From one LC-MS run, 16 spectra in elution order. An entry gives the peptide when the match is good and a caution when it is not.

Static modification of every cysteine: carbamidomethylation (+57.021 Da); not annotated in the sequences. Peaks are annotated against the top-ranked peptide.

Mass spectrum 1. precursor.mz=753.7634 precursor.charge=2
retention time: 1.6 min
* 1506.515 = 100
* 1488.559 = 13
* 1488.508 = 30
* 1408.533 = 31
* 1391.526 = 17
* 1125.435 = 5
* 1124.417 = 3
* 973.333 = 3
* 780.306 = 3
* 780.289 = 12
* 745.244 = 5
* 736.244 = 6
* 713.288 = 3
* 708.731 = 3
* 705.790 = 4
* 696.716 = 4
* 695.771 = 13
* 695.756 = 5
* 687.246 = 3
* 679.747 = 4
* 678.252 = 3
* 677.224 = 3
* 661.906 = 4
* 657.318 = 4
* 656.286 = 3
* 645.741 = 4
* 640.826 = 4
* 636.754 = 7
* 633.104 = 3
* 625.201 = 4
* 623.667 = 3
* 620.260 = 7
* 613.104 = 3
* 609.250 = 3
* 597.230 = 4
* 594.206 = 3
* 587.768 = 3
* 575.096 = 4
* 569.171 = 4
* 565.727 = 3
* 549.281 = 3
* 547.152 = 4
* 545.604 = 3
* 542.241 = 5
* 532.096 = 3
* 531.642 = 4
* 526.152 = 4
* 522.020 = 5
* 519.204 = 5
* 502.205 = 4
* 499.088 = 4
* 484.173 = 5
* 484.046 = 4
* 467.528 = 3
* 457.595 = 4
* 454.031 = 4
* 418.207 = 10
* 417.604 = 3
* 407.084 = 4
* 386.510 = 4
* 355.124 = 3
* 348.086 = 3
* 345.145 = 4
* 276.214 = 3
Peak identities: y(4)+ 418.207, y(9)++ 519.204, y(11)-H3PO4++ 597.230, y(6)+ 620.260, precursor-NH3++ 745.244, y(7)+ 780.289, y(10)+ 1124.417, precursor+ 1506.515
Matches: {"QSS(ph)SEQCSDGEGR": "55%", "QS(ph)SSEQCSDGEGR": "20%", "QSSS(ph)EQCSDGEGR": "15%"}
Too few site-determining ions to place the modification firmly.
Organism: Homo sapiens
Observed mass: 1505.512 Da

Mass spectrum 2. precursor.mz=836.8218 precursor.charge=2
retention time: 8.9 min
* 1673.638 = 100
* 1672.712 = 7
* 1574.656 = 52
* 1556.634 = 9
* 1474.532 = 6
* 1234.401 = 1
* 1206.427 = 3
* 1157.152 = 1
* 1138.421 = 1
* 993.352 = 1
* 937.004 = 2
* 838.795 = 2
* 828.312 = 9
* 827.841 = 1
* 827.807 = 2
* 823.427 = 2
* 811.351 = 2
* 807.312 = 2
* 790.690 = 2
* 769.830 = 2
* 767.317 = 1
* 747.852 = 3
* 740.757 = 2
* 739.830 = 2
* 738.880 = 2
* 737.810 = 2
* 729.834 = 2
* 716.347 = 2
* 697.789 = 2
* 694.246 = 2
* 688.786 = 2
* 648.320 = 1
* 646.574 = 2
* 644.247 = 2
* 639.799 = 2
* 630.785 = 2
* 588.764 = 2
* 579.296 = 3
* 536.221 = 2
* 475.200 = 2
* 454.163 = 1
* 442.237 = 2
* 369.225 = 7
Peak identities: y(3)+ 369.225, b(4)+ 442.237, y(4)+ 536.221, b(5)+ 579.296, b(6)-H3PO4+ 648.320, y(12)-H3PO4++ 688.786, y(11)++ 694.246, b(13)-H2O++ 740.757, y(7)+ 767.317, precursor-H2O++ 827.807, precursor-NH3++ 828.312, b(8)+ 993.352, b(11)-H3PO4+ 1206.427, y(12)+ 1474.532
Matches: {"TPSRHS(ph)CSGSS(ph)PPR": "85%", "TPSRHSCS(ph)GSS(ph)PPR": "10%"}
Too few site-determining ions to place the modification firmly.
Modified residues: phosphorylation on S6 and phosphorylation on S11
Chemical formula: C59H99N23O28P2S
Monoisotopic mass: 1671.6226 Da
Organism: Homo sapiens
Observed mass: 1671.629 Da

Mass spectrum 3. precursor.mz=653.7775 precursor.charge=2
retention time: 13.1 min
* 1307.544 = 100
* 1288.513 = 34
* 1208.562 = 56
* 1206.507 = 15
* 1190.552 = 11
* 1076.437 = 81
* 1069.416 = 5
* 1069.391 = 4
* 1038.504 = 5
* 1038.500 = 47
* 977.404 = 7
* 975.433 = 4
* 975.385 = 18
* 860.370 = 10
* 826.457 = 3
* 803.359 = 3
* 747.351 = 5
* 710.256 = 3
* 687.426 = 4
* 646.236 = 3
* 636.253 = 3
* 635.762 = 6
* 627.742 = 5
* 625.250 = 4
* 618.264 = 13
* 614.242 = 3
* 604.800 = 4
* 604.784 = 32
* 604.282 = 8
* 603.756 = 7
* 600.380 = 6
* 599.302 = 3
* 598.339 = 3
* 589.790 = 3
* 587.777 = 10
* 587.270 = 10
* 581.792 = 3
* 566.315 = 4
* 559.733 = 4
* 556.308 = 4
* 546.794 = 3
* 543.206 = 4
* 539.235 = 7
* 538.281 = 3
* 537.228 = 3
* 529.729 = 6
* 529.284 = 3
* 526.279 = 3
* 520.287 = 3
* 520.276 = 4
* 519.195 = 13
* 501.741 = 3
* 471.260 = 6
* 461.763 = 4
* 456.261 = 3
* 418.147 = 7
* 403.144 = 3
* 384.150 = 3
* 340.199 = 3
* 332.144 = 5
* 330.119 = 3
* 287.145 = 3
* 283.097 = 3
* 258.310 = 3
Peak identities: y(5)+ 600.380, precursor-H3PO4++ 604.784, y(6)+ 687.426, y(9)+ 1038.500
Matches: {"S(ph)TPSS(ph)SPSLRK": "20%", "ST(ph)PSS(ph)SPSLRK": "15%", "S(ph)TPS(ph)SSPSLRK": "15%", "S(ph)TPSSS(ph)PSLRK": "10%"}
Too few site-determining ions to place the modification firmly.
Observed mass: 1305.540 Da

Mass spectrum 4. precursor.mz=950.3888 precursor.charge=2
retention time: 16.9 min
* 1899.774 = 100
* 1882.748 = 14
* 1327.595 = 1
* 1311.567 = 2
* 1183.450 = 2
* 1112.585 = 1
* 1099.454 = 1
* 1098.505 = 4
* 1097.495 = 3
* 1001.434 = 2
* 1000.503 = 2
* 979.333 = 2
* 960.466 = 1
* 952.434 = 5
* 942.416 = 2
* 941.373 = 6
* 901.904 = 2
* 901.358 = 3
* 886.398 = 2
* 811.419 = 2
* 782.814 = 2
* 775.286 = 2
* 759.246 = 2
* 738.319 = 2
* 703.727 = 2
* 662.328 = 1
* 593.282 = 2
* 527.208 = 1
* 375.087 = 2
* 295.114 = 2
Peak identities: b(2)+ 295.114, y(8)+ 886.398, precursor-H2O++ 941.373, y(10)+ 1097.495, y(10)+ 13C 1098.505, precursor+ 1899.774
Matches: {"MYLS(ph)NNPNSHTDNNAK": "40%", "MY(ph)LSNNPNSHTDNNAK": "15%"}
Too few site-determining ions to place the modification firmly.
Observed mass: 1898.763 Da

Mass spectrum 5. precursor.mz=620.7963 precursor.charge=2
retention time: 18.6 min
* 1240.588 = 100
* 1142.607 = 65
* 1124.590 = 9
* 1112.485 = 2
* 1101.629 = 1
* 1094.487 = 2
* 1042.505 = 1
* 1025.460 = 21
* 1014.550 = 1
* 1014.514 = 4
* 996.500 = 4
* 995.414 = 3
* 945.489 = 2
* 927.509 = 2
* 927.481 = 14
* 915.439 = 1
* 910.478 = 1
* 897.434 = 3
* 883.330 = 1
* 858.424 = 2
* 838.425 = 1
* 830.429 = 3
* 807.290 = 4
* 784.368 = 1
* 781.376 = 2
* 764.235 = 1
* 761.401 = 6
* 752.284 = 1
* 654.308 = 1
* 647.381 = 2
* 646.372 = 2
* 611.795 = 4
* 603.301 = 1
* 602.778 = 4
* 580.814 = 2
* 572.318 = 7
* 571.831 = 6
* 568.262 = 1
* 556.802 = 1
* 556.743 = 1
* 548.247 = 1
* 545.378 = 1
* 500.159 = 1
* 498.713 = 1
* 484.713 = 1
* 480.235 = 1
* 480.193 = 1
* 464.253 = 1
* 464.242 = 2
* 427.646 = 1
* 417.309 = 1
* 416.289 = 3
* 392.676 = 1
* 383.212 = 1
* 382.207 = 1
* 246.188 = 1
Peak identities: b(4)-H3PO4+ 382.207, b(8)-H3PO4++ 392.676, y(4)+ 416.289, y(9)-H3PO4++ 464.242, b(4)+ 480.193, y(10)++ 556.743, precursor-H2O++ 611.795, y(6)+ 646.372, y(7)+ 761.401, b(7)-H2O+ 807.290, y(8)-H3PO4+ 830.429, b(9)-H3PO4+ 897.434, y(9)-H3PO4+ 927.481, b(9)+ 995.414, b(10)-H3PO4+ 996.500, y(10)-H3PO4+ 1014.514, y(9)+ 1025.460, b(10)+ 1094.487, y(10)+ 1112.485, precursor+ 1240.588
Matches: {"KSPS(ph)DTEGLVK": "98%"}
Modified residues: phosphorylation on S4
Chemical formula: C49H86N13O22P
Monoisotopic mass: 1239.5748 Da
Organism: Homo sapiens
Observed mass: 1239.578 Da

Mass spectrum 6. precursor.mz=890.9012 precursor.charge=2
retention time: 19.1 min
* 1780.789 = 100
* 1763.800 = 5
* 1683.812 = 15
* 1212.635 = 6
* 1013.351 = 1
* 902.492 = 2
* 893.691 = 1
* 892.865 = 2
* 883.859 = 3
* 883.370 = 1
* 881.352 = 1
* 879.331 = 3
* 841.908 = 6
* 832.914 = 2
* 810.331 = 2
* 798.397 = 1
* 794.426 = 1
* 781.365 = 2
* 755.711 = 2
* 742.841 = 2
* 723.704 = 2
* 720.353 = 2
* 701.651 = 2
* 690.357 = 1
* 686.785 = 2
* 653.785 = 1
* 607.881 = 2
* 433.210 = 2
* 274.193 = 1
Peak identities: y(2)+ 274.193, b(8)-H3PO4+ 781.365, precursor-H3PO4++ 841.908, b(8)+ 879.331, y(11)+ 1212.635, precursor+ 1780.789
Matches: {"DSQAS(ph)PGRPSSVEEVR": "35%", "DS(ph)QASPGRPSSVEEVR": "20%"}
Too few site-determining ions to place the modification firmly.
Observed mass: 1779.788 Da

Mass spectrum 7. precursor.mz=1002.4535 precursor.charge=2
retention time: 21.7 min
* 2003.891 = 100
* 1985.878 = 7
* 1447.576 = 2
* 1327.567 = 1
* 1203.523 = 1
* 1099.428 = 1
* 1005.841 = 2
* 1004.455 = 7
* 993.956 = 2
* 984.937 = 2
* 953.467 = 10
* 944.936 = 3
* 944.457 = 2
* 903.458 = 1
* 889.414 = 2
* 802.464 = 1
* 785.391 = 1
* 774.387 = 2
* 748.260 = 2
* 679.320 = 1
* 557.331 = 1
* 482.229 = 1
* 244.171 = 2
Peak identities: b(5)+ 557.331, b(7)-NH3+ 785.391, y(8)-H3PO4+ 889.414, precursor-H3PO4++ 953.467, precursor-NH3++ 993.956, y(12)+ 1447.576, precursor+ 2003.891
Matches: {"KTEVVMNSQQT(ph)PVGT(ph)PK": "40%", "KTEVVMNS(ph)QQTPVGT(ph)PK": "10%", "KTEVVMNS(ph)QQT(ph)PVGTPK": "10%"}
Too few site-determining ions to place the modification firmly.
Observed mass: 2002.892 Da

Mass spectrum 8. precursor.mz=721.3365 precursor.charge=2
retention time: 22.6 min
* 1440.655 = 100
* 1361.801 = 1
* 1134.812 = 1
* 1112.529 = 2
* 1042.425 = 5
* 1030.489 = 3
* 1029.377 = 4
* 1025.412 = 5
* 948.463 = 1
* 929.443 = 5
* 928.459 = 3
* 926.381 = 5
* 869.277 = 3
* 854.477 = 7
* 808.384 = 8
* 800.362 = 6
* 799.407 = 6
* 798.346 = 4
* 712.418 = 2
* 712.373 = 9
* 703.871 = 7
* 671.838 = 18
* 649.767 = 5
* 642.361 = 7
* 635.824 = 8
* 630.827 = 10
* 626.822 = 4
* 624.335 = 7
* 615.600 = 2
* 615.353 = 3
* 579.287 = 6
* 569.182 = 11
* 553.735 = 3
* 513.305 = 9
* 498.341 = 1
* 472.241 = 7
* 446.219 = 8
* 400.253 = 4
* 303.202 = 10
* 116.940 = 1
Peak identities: y(3)+ 303.202, y(4)+ 400.253, b(6)+ 798.346, y(8)+ 854.477, b(8)+ 1042.425
Matches: {"KSY(ph)EPLEDPGVK": "90%"}
Modified residues: phosphorylation on Y3
Chemical formula: C61H97N14O24P
Monoisotopic mass: 1440.6538 Da
Organism: Homo sapiens
Observed mass: 1440.658 Da

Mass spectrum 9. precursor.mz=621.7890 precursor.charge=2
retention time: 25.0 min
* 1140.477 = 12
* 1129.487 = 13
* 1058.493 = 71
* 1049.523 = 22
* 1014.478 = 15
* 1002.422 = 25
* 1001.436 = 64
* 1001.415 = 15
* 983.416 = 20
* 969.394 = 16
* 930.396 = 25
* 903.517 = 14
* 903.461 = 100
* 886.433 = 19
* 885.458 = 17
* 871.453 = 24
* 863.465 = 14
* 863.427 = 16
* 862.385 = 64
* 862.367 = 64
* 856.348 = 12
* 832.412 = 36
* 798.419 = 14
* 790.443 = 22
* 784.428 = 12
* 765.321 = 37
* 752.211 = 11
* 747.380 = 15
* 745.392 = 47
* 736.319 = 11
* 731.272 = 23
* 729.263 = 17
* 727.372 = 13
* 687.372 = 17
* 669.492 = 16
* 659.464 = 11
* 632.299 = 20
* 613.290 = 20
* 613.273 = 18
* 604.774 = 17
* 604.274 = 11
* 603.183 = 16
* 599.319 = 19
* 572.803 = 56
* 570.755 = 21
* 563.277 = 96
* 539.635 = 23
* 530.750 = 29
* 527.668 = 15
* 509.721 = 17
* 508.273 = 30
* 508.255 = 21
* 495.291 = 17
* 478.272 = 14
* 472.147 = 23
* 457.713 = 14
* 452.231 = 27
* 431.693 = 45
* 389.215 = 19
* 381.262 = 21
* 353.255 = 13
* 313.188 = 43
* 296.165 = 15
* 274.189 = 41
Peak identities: y(2)+ 274.189, b(3)-NH3+ 296.165, b(3)+ 313.188, y(3)+ 389.215, y(9)-H3PO4++ 452.231, b(5)-H2O+ 495.291, y(5)+ 563.277, precursor-H3PO4++ 572.803, precursor-NH3++ 613.273, y(6)-H3PO4+ 632.299, y(7)-H3PO4+ 745.392, y(8)-H3PO4+ 832.412, y(9)-H3PO4+ 903.461, y(8)+ 930.396, b(9)+ 969.394, y(9)-H2O+ 983.416, y(9)+ 1001.436, y(10)+ 1129.487
Matches: {"LQASLS(ph)SSDVR": "95%"}
Modified residues: phosphorylation on S6
Chemical formula: C47H84N15O22P
Monoisotopic mass: 1241.5653 Da
Organism: Homo sapiens
Observed mass: 1241.563 Da

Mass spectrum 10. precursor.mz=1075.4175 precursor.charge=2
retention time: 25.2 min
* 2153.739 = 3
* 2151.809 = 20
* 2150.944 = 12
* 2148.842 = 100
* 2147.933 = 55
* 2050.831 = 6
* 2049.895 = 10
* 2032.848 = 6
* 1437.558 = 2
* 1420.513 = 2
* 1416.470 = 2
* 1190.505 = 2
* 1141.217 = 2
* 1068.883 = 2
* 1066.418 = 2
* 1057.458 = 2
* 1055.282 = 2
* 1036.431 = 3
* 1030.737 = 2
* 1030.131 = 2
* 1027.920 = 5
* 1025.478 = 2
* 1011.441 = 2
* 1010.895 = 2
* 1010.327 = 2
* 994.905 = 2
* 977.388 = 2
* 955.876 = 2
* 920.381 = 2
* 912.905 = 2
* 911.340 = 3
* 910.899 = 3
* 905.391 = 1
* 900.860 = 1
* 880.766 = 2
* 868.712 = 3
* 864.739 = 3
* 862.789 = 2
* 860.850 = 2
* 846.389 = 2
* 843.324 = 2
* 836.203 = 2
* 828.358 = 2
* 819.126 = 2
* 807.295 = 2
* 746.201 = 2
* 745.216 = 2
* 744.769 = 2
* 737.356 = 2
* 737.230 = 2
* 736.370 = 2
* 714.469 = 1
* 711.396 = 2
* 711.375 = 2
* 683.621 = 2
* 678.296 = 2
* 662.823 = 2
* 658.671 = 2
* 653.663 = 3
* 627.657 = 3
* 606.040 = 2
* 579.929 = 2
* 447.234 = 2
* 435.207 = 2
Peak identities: y(3)+ 435.207, y(6)+ 736.370, precursor-H2O++ 1066.418
Matches: {"S(ph)EAGHASSPDS(ph)EVTSLCQK": "20%", "S(ph)EAGHASS(ph)PDSEVTSLCQK": "15%", "S(ph)EAGHAS(ph)SPDSEVTSLCQK": "5%"}
Too few site-determining ions to place the modification firmly.
Observed mass: 2148.820 Da

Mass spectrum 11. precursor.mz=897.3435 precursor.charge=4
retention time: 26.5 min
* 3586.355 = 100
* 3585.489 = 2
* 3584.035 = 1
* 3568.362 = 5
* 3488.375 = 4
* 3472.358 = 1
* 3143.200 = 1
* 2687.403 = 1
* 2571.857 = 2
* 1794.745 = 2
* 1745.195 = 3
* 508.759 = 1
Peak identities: b(22)-NH3+ 2571.857, precursor+ 3586.355
Matches: {"EGEETEGS(ph)EEDDKENDKTEEMPNDS(ph)VLENK": "20%", "EGEET(ph)EGSEEDDKENDKTEEMPNDS(ph)VLENK": "15%", "EGEETEGSEEDDKENDKT(ph)EEMPNDS(ph)VLENK": "10%", "EGEET(ph)EGS(ph)EEDDKENDKTEEMPNDSVLENK": "5%"}
Too few site-determining ions to place the modification firmly.
Observed mass: 3585.345 Da

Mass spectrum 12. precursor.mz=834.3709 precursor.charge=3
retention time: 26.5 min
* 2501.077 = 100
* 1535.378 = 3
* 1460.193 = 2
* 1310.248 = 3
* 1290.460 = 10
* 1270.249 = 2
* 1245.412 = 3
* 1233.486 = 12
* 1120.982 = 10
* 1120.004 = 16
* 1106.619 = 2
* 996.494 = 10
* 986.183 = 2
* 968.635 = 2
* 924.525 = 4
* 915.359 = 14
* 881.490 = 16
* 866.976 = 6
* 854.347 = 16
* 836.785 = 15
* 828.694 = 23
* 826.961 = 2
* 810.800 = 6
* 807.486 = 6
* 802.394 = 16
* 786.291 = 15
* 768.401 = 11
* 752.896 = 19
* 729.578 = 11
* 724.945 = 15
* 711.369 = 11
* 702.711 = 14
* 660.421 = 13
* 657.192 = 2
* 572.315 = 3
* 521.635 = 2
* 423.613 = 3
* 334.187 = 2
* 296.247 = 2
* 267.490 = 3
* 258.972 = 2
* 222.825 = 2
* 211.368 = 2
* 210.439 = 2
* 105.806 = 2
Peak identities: y(6)+ 711.369, y(7)+ 768.401, b(15)++ 810.800, precursor-NH3+++ 828.694, y(8)+ 881.490, y(9)+ 996.494, b(11)+ 1233.486
Matches: {"VY(ph)ATDDRSSTGGQSDLGYNSLSK": "40%", "VYATDDRSS(ph)TGGQSDLGYNSLSK": "5%"}
Too few site-determining ions to place the modification firmly.
Observed mass: 2500.091 Da

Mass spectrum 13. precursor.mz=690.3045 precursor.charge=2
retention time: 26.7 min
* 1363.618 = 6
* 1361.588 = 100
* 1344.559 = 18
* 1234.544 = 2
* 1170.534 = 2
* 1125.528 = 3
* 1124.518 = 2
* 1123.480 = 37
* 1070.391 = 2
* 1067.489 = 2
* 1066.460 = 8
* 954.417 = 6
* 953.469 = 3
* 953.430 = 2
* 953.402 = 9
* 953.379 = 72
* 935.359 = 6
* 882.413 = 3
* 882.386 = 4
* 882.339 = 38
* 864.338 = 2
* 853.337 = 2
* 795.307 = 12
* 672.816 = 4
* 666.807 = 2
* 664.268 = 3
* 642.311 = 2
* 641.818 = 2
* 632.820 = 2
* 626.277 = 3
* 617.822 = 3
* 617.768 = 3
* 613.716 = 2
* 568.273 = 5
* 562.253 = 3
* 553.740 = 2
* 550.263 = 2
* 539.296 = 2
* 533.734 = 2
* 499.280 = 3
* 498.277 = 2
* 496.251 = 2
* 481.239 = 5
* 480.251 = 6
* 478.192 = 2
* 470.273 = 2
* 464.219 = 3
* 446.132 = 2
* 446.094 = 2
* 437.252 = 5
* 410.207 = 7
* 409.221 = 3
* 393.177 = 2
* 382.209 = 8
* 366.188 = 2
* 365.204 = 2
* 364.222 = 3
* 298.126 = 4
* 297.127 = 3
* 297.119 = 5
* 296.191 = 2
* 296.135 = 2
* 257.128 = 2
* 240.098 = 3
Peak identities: b(2)-NH3+ 240.098, b(2)+ 257.128, b(3)-H2O+ 296.135, b(3)-NH3+ 297.119, b(4)-H2O+ 409.221, b(4)-NH3+ 410.207, y(3)+ 437.252, internal-SY(ph)D 446.094, a(5)+ 470.273, b(5)-H2O+ 480.251, b(5)-NH3+ 481.239, b(5)+ 498.277, y(8)++ 533.734, y(9)-NH3++ 553.740, y(9)++ 562.253, b(6)-NH3+ 568.273, y(10)-NH3++ 617.768, y(10)++ 626.277, y(5)+ 795.307, y(6)-H2O+ 864.338, y(6)+ 882.339, y(7)-H2O+ 935.359, y(7)+ 953.379, y(8)+ 1066.460, y(9)+ 1123.480
Matches: {"QQGLASY(ph)DYVR": "98%"}
Modified residues: phosphorylation on Y7
Chemical formula: C57H87N16O22P
Monoisotopic mass: 1378.5918 Da
Organism: Homo sapiens
Observed mass: 1378.594 Da

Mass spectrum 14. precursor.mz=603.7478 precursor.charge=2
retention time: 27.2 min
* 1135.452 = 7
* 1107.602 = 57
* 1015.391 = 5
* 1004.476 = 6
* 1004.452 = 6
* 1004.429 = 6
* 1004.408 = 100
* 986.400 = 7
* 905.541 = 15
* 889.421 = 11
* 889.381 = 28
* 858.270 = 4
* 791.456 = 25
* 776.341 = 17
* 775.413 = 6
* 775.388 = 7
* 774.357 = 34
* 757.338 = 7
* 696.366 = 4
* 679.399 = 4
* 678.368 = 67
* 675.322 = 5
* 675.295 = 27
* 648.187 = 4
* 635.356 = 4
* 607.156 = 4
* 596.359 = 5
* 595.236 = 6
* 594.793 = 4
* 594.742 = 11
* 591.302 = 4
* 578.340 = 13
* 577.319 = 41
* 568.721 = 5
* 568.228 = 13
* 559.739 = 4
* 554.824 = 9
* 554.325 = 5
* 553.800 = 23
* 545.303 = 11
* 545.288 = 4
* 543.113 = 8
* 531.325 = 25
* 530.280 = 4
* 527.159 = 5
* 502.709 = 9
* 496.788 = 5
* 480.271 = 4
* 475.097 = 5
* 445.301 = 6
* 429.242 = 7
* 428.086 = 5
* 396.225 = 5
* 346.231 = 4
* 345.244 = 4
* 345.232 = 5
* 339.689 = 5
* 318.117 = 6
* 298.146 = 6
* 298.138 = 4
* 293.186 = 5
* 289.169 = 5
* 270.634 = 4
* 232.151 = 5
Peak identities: b(3)+ 318.117, y(8)++ 502.709, y(5)+ 531.325, y(9)++ 568.228, precursor-H2O++ 594.742, precursor-NH3++ 595.236, y(6)-NH3+ 757.338, y(6)+ 774.357, y(7)+ 889.381, y(8)-H2O+ 986.400, y(8)+ 1004.408, y(9)+ 1135.452
Matches: {"AMDDY(ph)SVIGR": "99%"}
Modified residues: phosphorylation on Y5
Chemical formula: C47H76N13O20PS
Monoisotopic mass: 1205.4788 Da
Organism: Homo sapiens
Observed mass: 1205.481 Da

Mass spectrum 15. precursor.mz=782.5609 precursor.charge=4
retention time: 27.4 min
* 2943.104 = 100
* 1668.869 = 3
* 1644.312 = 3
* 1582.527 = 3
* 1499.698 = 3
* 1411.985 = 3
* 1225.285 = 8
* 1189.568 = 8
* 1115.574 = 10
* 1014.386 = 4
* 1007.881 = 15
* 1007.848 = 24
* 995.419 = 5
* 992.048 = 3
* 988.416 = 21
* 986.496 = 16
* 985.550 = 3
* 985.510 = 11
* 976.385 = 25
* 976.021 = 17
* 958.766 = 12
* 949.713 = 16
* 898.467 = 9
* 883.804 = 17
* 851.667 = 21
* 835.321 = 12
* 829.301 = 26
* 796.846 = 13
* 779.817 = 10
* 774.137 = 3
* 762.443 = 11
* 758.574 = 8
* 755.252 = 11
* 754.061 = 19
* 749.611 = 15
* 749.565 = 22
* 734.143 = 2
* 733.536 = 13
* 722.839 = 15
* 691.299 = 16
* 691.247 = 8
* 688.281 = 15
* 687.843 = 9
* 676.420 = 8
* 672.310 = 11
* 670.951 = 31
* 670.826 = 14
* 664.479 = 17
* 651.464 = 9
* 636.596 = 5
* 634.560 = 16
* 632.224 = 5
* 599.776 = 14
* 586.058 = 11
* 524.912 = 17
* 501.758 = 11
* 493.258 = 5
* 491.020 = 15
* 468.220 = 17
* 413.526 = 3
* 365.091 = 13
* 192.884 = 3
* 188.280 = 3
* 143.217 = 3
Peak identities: b(9)++ 493.258, b(12)++ 672.310, y(14)-H2O++ 883.804, b(8)+ 898.467, b(9)+ 985.510, y(16)++ 1007.848, b(18)++ 1014.386, y(24)+ 2943.104
Matches: {"ALFKPPEDSQDDES(ph)DSDAEEEQTT(ph)KR": "15%", "ALFKPPEDSQDDESDS(ph)DAEEEQTT(ph)KR": "15%", "ALFKPPEDSQDDES(ph)DSDAEEEQT(ph)TKR": "10%", "ALFKPPEDSQDDESDS(ph)DAEEEQT(ph)TKR": "10%"}
Too few site-determining ions to place the modification firmly.
Observed mass: 3126.214 Da

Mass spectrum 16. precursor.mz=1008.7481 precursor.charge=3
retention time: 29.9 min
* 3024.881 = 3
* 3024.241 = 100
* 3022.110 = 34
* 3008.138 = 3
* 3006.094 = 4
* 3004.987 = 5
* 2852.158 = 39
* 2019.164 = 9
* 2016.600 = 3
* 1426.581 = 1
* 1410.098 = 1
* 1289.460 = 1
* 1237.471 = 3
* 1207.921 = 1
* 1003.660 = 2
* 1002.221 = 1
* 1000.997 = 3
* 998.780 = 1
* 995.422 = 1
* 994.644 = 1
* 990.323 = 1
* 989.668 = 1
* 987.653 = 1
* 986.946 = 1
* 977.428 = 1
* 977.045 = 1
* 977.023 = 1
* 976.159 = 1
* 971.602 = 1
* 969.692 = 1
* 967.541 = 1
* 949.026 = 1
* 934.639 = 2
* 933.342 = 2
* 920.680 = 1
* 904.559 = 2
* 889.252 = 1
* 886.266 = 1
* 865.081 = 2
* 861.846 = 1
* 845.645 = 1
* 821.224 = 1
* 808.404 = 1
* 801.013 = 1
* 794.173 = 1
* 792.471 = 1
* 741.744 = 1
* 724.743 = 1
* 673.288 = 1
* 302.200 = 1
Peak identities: y(20)++ 1237.471, y(24)++ 1426.581, y(24)+ 2852.158, precursor+ 3024.241
Matches: {"TAPPALPTGYDSEEEEESRPM(ox)S(ph)YDEK": "15%", "TAPPALPTGY(ph)DSEEEEESRPM(ox)SYDEK": "10%", "TAPPALPTGYDSEEEEESRPM(ox)SY(ph)DEK": "10%", "TAPPALPTGYDSEEEEES(ph)RPM(ox)SYDEK": "10%"}
Too few site-determining ions to place the modification firmly.
Observed mass: 3023.222 Da

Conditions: The sample is from Homo sapiens. The sample: strain: HEK293T; material: cell lysate; extract: TiO2 phosphopeptide enrichment. Enzymatic digestion was performed using trypsin.